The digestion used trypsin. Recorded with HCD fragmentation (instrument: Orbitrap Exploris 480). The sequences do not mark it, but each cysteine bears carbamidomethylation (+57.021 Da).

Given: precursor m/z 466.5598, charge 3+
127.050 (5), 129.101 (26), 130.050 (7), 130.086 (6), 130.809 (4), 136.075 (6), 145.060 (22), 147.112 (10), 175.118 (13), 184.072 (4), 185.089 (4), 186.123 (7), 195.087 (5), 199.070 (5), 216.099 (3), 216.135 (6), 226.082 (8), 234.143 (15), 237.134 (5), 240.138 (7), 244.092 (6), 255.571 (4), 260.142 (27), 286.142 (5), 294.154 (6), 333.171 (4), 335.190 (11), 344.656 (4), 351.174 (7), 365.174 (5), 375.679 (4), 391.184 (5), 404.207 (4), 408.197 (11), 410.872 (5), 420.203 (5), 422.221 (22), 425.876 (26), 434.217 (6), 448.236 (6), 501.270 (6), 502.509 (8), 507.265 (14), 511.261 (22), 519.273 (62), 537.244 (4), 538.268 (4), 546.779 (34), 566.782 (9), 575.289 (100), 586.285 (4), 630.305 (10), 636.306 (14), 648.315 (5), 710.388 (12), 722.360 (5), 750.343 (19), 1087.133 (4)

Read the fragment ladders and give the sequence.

The precursor at m/z 466.5598 with charge 3+ has a neutral mass of 1396.658 Da.

y ladder (C-terminus first), start = water + proton (19.018):
y1 147.112: +128.094 = K
y2 234.143: +87.031 = S
y3 335.190: +101.047 = T
y4 422.221: +87.031 = S
y5 519.273: +97.052 = P
y6 648.315: +129.042 = E
From: last y ion; to: whole peptide (MH+); difference: 749.35 = residues left unassigned

From the N-terminus, the b series, with one proton (1.007) as its origin:
b 351.174: +350.167 = residues left unassigned
b 408.197: +57.023 = G
b 507.265: +99.068 = V
b 636.306: +129.041 = E
b 750.343: +114.037 = N

Sequence with mass gaps: [350.167]GVENEPSTSK.

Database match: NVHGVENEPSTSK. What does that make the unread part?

NVH accounts for the 350.167 gap (calc. 350.170).
The peptide's calculated mass is 1396.658 Da.

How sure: firm
Annotated peaks: [(129.101, "y1-18"), (130.086, "y1-17"), (147.112, "y1"), (186.123, "a2"), (216.135, "y2-18"), (234.143, "y2"), (260.142, "y5^2"), (294.154, "VHG internal"), (335.190, "y3"), (351.174, "b3"), (375.679, "b7^2"), (404.207, "y4-18"), (408.197, "b4"), (422.221, "y4"), (507.265, "b5"), (519.273, "y5"), (630.305, "y6-18"), (636.306, "b6"), (648.315, "y6"), (750.343, "b7")]